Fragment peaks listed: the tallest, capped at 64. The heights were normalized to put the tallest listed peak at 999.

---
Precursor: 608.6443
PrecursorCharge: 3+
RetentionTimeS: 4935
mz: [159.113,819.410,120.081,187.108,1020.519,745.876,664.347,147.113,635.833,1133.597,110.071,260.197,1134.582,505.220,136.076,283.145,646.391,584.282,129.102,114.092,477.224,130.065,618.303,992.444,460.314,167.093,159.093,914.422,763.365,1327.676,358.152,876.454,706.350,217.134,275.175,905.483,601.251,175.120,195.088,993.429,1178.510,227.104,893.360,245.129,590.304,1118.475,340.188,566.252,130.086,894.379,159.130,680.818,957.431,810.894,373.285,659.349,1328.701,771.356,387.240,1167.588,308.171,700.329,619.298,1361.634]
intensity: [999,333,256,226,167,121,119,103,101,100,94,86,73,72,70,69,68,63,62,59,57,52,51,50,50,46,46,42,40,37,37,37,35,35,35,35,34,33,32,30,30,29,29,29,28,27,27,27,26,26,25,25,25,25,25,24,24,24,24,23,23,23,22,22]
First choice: SVFYGHIDC(+57.02)VWSLLK
Confidence: 99%
Modified residues: carbamidomethylation on C9
Elemental formula: C86H126N20O22S
Theoretical neutral mass: 1822.9076 Da
Precursor error: +1.9 ppm
Order taken from the database: S1-V2, C9-V10
Ion assignments: 147.11 y_1; 260.20 y_2; 373.29 y_3; 460.31 y_4; 646.39 y_5; 905.48 y_7; 1020.52 y_8; 1133.60 y_9; 635.83 y_10²⁺; 1327.68 y_11; 664.35 y_11²⁺; 745.88 y_12²⁺; 819.41 y_13²⁺; 187.11 b_2; 129.10 y_1-H2O; 130.09 y_1-NH3; 810.89 y_13-NH3²⁺; 159.11 a_2; 167.09 int(GH-CO); 195.09 int(GH); 308.17 int(GHI); 358.15 int(YGH); 505.22 int(FYGH); 110.07 immonium H; 120.08 immonium F; 136.08 immonium Y; 159.09 immonium W

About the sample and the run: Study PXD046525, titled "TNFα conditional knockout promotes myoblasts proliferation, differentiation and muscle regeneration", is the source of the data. organism=Mus musculus. Protein cleavage by trypsin. Spectra were acquired by HCD fragmentation; the instrument was Orbitrap Exploris 480.